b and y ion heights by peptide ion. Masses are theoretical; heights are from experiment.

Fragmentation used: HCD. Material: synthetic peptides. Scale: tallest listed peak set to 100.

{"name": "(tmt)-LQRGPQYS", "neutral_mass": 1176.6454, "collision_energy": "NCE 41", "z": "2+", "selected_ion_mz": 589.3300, "data": {"269.113": [62.50, "y2"],"343.254": [100.00, "b1"],"455.277": [100.00, "b6++"],"471.313": [87.50, "b2"],"536.809": [41.67, "b7++"],"707.347": [45.83, "y6"],"781.488": [62.50, "b5"],"835.406": [54.15, "y7"]}}

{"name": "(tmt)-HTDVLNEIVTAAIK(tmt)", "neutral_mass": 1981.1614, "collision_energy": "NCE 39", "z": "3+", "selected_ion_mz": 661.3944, "data": {"292.156": [9.00, "b3++"],"341.690": [17.00, "b4++"],"367.229": [3.00, "b1"],"376.276": [45.00, "y1"],"398.232": [13.00, "b5++"],"455.253": [45.00, "b6++"],"468.277": [2.00, "b2"],"489.360": [36.01, "y2"],"519.775": [100.00, "b7++"],"560.397": [37.01, "y3"],"576.317": [8.00, "b8++"],"583.304": [15.00, "b3"],"625.851": [1.00, "b9++"],"631.434": [18.01, "y4"],"682.372": [18.01, "b4"],"732.482": [23.00, "y5"],"795.456": [16.00, "b5"],"831.550": [10.00, "y6"],"909.499": [6.00, "b6"],"1038.542": [14.00, "b7"],"1151.626": [3.00, "b8"]}}

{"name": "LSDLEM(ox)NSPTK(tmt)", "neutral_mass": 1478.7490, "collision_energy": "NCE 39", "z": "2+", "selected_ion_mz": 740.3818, "data": {"201.123": [14.00, "b2"],"316.150": [36.01, "b3"],"376.276": [31.01, "y1"],"429.234": [3.00, "b4"],"477.323": [13.00, "y2"],"558.277": [3.00, "b5"],"574.376": [100.00, "y3"],"661.408": [33.01, "y4"],"705.312": [1.00, "b6"],"775.451": [21.00, "y5"],"922.487": [5.00, "y6"],"1051.529": [1.00, "y7"]}}

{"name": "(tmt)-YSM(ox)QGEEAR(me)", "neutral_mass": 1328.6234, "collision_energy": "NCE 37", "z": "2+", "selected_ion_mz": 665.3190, "data": {"189.135": [50.00, "y1"],"260.172": [100.00, "y2"],"389.214": [18.01, "y3"],"393.234": [32.01, "b1"],"480.266": [18.99, "b2"],"575.278": [11.00, "y5"],"627.301": [5.00, "b3"],"703.337": [11.00, "y6"],"755.360": [4.00, "b4"],"937.404": [7.00, "y8"],"941.424": [7.00, "b6"],"1070.466": [10.00, "b7"],"1141.503": [4.00, "b8"]}}

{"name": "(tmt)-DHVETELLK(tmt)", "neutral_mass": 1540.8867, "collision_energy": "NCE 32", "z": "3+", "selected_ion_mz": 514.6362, "data": {"241.632": [15.00, "b2++"],"291.166": [17.00, "b3++"],"345.197": [11.00, "b1"],"355.687": [56.01, "b4++"],"376.276": [96.00, "y1"],"406.211": [32.01, "b5++"],"470.732": [56.98, "b6++"],"482.256": [85.01, "b2"],"489.360": [100.00, "y2"],"527.274": [10.00, "b7++"],"581.324": [30.00, "b3"],"599.356": [5.00, "y8++"],"602.444": [50.00, "y3"],"710.367": [24.00, "b4"],"731.486": [22.00, "y4"],"811.415": [4.00, "b5"],"832.534": [23.00, "y5"],"940.457": [14.00, "b6"],"961.577": [9.00, "y6"],"1053.541": [3.00, "b7"]}}

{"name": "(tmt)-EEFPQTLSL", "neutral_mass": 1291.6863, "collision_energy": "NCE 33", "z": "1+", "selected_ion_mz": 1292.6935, "data": {"219.134": [3.00, "y2"],"359.213": [20.00, "b1"],"433.266": [1.00, "y4"],"488.255": [81.98, "b2"],"635.324": [100.00, "b3"],"658.377": [16.00, "y6"],"732.377": [10.00, "b4"],"805.445": [4.00, "y7"],"860.435": [30.00, "b5"],"961.483": [31.01, "b6"],"1074.567": [20.00, "b7"],"1161.599": [11.00, "b8"]}}

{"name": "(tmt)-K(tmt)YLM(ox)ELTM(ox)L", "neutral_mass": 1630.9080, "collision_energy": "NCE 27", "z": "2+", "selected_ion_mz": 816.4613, "data": {"279.137": [33.01, "y2"],"380.185": [29.00, "y3"],"493.269": [4.00, "y4"],"505.809": [7.00, "b4++"],"570.330": [31.01, "b5++"],"587.428": [12.00, "b1"],"622.312": [3.00, "y5"],"626.872": [58.01, "b6++"],"677.396": [100.00, "b7++"],"750.491": [5.00, "b2"],"750.914": [68.02, "b8++"],"769.347": [3.00, "y6"],"863.576": [9.00, "b3"],"1010.611": [5.00, "b4"],"1139.653": [8.00, "b5"],"1252.738": [18.01, "b6"],"1353.785": [9.00, "b7"]}}

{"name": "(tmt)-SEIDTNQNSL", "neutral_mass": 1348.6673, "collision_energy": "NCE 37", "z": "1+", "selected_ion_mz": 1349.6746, "data": {"317.202": [24.00, "b1"],"446.245": [73.00, "b2"],"559.329": [18.99, "b3"],"674.356": [100.00, "b4"],"775.404": [15.00, "b5"],"889.446": [20.00, "b6"],"1017.505": [11.00, "b7"],"1131.548": [5.00, "b8"]}}

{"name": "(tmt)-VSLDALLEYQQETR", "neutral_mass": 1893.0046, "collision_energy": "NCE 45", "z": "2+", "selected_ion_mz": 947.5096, "data": {"175.119": [58.98, "y1"],"276.167": [64.01, "y2"],"329.239": [68.99, "b1"],"405.209": [8.00, "y3"],"416.271": [54.00, "b2"],"529.355": [10.00, "b3"],"533.268": [7.00, "y4"],"644.382": [100.00, "b4"],"661.326": [5.00, "y5"],"715.419": [64.99, "b5"],"824.390": [20.00, "y6"],"828.503": [37.99, "b6"],"941.587": [9.00, "b7"],"953.432": [4.00, "y7"],"1066.516": [3.00, "y8"],"1070.630": [8.00, "b8"],"1179.600": [1.00, "y9"],"1250.638": [15.00, "y10"],"1365.664": [2.00, "y11"]}}

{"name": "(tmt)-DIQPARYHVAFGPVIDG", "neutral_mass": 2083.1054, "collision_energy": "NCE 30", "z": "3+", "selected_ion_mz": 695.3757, "data": {"191.066": [10.00, "y2"],"304.150": [11.00, "y3"],"345.197": [4.00, "b1"],"455.769": [2.00, "b6++"],"458.281": [2.00, "b2"],"500.271": [5.00, "y5"],"537.301": [2.00, "b7++"],"557.293": [2.00, "y6"],"586.340": [4.00, "b3"],"605.830": [36.01, "b8++"],"655.364": [22.00, "b9++"],"690.883": [50.98, "b10++"],"704.361": [2.00, "y7"],"764.417": [36.01, "b11++"],"792.928": [100.00, "b12++"],"841.454": [8.00, "b13++"],"890.988": [54.98, "b14++"],"947.530": [4.00, "b15++"]}}

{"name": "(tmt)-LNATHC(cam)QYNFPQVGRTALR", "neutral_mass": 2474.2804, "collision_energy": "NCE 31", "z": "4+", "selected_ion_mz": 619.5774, "data": {"175.119": [18.01, "y1"],"337.209": [1.00, "y6++"],"343.254": [3.00, "b1"],"383.724": [26.00, "b5++"],"457.297": [6.00, "b2"],"460.288": [3.00, "y4"],"463.739": [27.00, "b6++"],"499.299": [18.99, "y9++"],"527.769": [30.00, "b7++"],"570.623": [11.00, "y14+++"],"572.833": [14.00, "y10++"],"609.300": [15.00, "b8++"],"616.309": [33.01, "y15+++"],"629.382": [50.00, "b4"],"629.854": [38.99, "y11++"],"649.992": [4.00, "y16+++"],"666.322": [18.99, "b9++"],"672.674": [4.00, "b15+++"],"673.671": [2.00, "y17+++"],"706.356": [2.00, "b16+++"],"711.386": [68.99, "y12++"],"711.685": [3.00, "y18+++"],"739.856": [13.00, "b10++"],"766.441": [25.00, "b5"],"767.730": [8.00, "b18+++"],"775.415": [70.02, "y13++"],"852.412": [3.00, "b12++"],"855.431": [100.00, "y14++"],"923.960": [10.00, "y15++"],"926.472": [2.00, "b6"]}}

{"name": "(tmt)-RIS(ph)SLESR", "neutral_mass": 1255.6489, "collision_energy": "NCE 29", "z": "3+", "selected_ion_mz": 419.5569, "data": {"175.119": [14.00, "y1"],"193.639": [26.00, "b1++"],"250.181": [7.00, "b2++"],"252.642": [4.00, "y4++"],"262.151": [100.00, "y2"],"333.681": [13.00, "b3++"],"391.194": [52.98, "y3"],"433.739": [8.00, "b5++"],"498.260": [24.00, "b6++"],"499.355": [1.00, "b2"],"504.278": [18.01, "y4"],"541.776": [2.00, "b7++"],"591.310": [28.00, "y5"]}}

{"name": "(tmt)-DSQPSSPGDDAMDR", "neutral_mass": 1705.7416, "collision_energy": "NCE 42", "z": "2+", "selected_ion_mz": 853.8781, "data": {"175.119": [100.00, "y1"],"290.146": [9.00, "y2"],"345.197": [66.99, "b1"],"421.186": [7.00, "y3"],"432.229": [47.00, "b2"],"492.223": [97.02, "y4"],"560.288": [71.00, "b3"],"607.250": [56.98, "y5"],"744.373": [16.00, "b5"],"779.299": [5.00, "y7"],"831.405": [16.00, "b6"],"876.352": [21.00, "y8"],"963.384": [5.00, "y9"],"1050.416": [5.00, "y10"],"1147.468": [23.00, "y11"],"1215.533": [6.00, "b10"],"1362.559": [9.00, "y13"]}}

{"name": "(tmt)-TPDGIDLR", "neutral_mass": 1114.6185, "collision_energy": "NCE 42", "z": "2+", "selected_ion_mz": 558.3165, "data": {"175.119": [25.00, "y1"],"288.203": [100.00, "y2"],"331.218": [23.00, "b1"],"403.230": [1.00, "y3"],"543.298": [14.00, "b3"],"573.336": [21.00, "y5"],"600.319": [12.00, "b4"],"688.362": [2.00, "y6"],"713.403": [3.00, "b5"],"785.415": [10.00, "y7"],"828.430": [18.01, "b6"]}}